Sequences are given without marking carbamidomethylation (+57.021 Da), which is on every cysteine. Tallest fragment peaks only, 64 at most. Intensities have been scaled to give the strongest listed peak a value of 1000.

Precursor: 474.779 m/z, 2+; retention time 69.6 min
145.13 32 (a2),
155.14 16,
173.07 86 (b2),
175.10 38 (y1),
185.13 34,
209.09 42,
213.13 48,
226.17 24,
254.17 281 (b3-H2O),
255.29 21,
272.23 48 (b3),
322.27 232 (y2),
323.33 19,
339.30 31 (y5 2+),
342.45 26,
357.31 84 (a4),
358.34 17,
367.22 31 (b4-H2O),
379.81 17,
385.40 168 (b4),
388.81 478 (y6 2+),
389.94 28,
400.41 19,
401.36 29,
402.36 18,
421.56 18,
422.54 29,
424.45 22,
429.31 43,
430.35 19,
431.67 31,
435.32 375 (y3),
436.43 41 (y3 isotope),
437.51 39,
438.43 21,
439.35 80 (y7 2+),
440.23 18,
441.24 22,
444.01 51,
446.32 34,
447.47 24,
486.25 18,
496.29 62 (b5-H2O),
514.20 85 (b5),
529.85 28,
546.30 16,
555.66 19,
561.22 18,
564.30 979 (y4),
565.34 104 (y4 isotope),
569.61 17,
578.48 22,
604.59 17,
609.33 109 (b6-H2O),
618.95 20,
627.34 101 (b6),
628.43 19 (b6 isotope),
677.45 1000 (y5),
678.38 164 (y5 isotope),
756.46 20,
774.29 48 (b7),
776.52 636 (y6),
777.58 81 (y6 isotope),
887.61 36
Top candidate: ATVLELFR (confidence 99%)
Modifications: none
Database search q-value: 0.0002

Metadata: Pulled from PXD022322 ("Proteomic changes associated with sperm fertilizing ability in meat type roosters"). Biological source: Gallus gallus. Conditions of this sample: material: spermatozoa. Digestion enzyme: trypsin. Acquisition instrument: LTQ Orbitrap Velos. Fragment m/z values are accurate only to about 0.5.